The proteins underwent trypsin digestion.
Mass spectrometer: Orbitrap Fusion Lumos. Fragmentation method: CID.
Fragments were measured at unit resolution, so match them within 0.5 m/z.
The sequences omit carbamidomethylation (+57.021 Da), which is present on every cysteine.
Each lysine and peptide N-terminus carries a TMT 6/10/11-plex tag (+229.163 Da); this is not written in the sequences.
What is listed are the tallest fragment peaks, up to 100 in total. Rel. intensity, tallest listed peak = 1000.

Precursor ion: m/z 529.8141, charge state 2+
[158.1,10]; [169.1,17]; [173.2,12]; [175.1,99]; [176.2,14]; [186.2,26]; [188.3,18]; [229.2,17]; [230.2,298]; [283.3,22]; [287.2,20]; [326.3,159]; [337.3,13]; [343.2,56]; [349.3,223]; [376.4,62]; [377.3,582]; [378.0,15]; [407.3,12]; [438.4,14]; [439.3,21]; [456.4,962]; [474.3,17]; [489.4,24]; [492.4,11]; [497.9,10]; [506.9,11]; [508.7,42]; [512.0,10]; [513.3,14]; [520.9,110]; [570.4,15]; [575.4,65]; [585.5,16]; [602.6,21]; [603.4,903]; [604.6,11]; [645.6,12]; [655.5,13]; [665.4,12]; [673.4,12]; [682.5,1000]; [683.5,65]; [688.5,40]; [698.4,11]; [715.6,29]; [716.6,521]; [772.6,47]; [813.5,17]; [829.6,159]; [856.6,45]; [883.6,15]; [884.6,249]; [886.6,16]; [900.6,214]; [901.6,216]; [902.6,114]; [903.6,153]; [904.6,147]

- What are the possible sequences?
  1. FPELPAR, 99%

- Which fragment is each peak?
  y1 (175.1), y3-NH3 (326.3), y3 (343.2), a1 (349.3), b1 (377.3), y4-NH3 (439.3), y4 (456.4), precursor-H2O++ (520.9), a3 (575.4), b3 (603.4), b3 iso1 (604.6), y6 (682.5), y6 iso1 (683.5), a4 (688.5), b4 (716.6), a6 (856.6), b6 (884.6)

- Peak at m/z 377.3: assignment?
  That peak, m/z 377.3, is b1: the first residue (F), charge 1+.

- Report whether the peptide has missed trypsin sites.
  Missed cleavages: none.

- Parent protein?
  Chromosome transmission fidelity protein 18 homolog (CHTF18, Q8WVB6), residues 827 to 833.